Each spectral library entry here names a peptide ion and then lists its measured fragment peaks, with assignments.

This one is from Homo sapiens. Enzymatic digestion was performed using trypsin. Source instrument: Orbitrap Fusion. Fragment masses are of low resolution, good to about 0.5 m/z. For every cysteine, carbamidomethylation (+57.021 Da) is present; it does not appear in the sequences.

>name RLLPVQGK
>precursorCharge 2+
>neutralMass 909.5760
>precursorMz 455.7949
│ MZ │ Relative intensity │ ion │
│ 129.1 │ 580 │ a1 │
│ 130.2 │ 197 │  │
│ 136.1 │ 75 │  │
│ 141.2 │ 53 │  │
│ 147.1 │ 252 │ y1 │
│ 157.1 │ 74 │  │
│ 169.2 │ 113 │  │
│ 175.1 │ 91 │  │
│ 183.2 │ 72 │  │
│ 186.2 │ 226 │ y2-H2O │
│ 187.1 │ 67 │  │
│ 197.2 │ 63 │  │
│ 201.1 │ 92 │  │
│ 204.2 │ 726 │ y2 │
│ 205.1 │ 70 │  │
│ 207.1 │ 67 │  │
│ 211.2 │ 77 │  │
│ 212.1 │ 65 │  │
│ 213.0 │ 56 │  │
│ 225.2 │ 97 │  │
│ 231.3 │ 64 │  │
│ 240.6 │ 174 │  │
│ 244.2 │ 61 │  │
│ 246.2 │ 85 │  │
│ 247.1 │ 53 │  │
│ 253.2 │ 66 │ b2-NH3 │
│ 266.1 │ 53 │  │
│ 270.2 │ 121 │ b2 │
│ 298.2 │ 74 │  │
│ 314.2 │ 272 │ y3-H2O │
│ 315.2 │ 329 │ y3-NH3 │
│ 316.2 │ 59 │  │
│ 325.3 │ 79 │  │
│ 332.3 │ 125 │ y3 │
│ 333.3 │ 58 │  │
│ 336.9 │ 62 │  │
│ 355.3 │ 189 │ a3 │
│ 359.0 │ 87 │  │
│ 368.8 │ 104 │  │
│ 380.3 │ 68 │  │
│ 383.3 │ 675 │ b3 │
│ 384.3 │ 114 │ b3 isotope │
│ 415.1 │ 69 │  │
│ 424.9 │ 57 │  │
│ 438.3 │ 93 │  │
│ 447.4 │ 190 │  │
│ 480.3 │ 60 │ b4 │
│ 503.8 │ 75 │  │
│ 528.3 │ 76 │ y5 │
│ 534.6 │ 64 │  │
│ 551.4 │ 483 │  │
│ 552.5 │ 165 │  │
│ 579.4 │ 1000 │ b5 │
│ 580.4 │ 230 │ b5 isotope │
│ 596.7 │ 117 │  │
│ 679.4 │ 138 │ a6 │
│ 680.6 │ 98 │  │
│ 690.5 │ 73 │ b6-NH3 │
│ 707.5 │ 537 │ b6 │
│ 708.5 │ 224 │ b6 isotope │
│ 736.6 │ 102 │  │
│ 764.4 │ 146 │ b7 │
│ 765.5 │ 130 │  │
│ 782.4 │ 102 │  │
END
ID confidence: almost certain, 99%

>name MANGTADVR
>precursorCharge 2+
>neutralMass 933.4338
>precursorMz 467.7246
│ MZ │ Relative intensity │ ion │
│ 129.2 │ 47 │  │
│ 130.3 │ 28 │  │
│ 131.2 │ 201 │  │
│ 132.1 │ 25 │  │
│ 133.1 │ 30 │  │
│ 136.1 │ 1000 │  │
│ 137.1 │ 75 │  │
│ 147.1 │ 39 │  │
│ 148.2 │ 43 │  │
│ 155.1 │ 28 │  │
│ 157.1 │ 75 │ y1-H2O │
│ 158.2 │ 37 │  │
│ 171.1 │ 31 │  │
│ 173.2 │ 55 │  │
│ 175.2 │ 159 │ y1 or a2 │
│ 183.1 │ 53 │  │
│ 193.1 │ 80 │  │
│ 200.2 │ 30 │  │
│ 201.2 │ 47 │  │
│ 211.1 │ 28 │  │
│ 221.1 │ 101 │  │
│ 237.1 │ 39 │  │
│ 246.1 │ 47 │  │
│ 257.1 │ 79 │  │
│ 271.2 │ 25 │  │
│ 274.2 │ 98 │ y2 │
│ 284.2 │ 38 │  │
│ 288.2 │ 29 │  │
│ 305.2 │ 48 │  │
│ 322.1 │ 88 │  │
│ 356.3 │ 42 │ b4-H2O │
│ 357.1 │ 34 │  │
│ 372.3 │ 30 │  │
│ 373.3 │ 25 │  │
│ 377.3 │ 33 │  │
│ 389.3 │ 62 │ y3 │
│ 393.1 │ 30 │  │
│ 402.0 │ 45 │  │
│ 410.9 │ 27 │  │
│ 433.3 │ 26 │  │
│ 443.3 │ 30 │ y4-NH3 │
│ 450.2 │ 258 │  │
│ 451.2 │ 55 │  │
│ 460.3 │ 237 │ y4 │
│ 461.2 │ 70 │ y4 isotope │
│ 507.4 │ 26 │  │
│ 551.3 │ 344 │  │
│ 552.3 │ 76 │  │
│ 559.4 │ 196 │  │
│ 560.4 │ 65 │  │
│ 561.3 │ 34 │  │
│ 616.4 │ 33 │  │
│ 660.4 │ 483 │  │
│ 661.4 │ 190 │  │
│ 662.3 │ 39 │  │
│ 711.4 │ 32 │  │
│ 714.4 │ 158 │ y7-H2O │
│ 715.3 │ 57 │  │
│ 753.4 │ 41 │  │
│ 754.4 │ 30 │  │
│ 771.4 │ 295 │  │
│ 772.3 │ 128 │  │
│ 820.5 │ 94 │  │
│ 821.4 │ 44 │  │
END
ID confidence: almost certain, 99%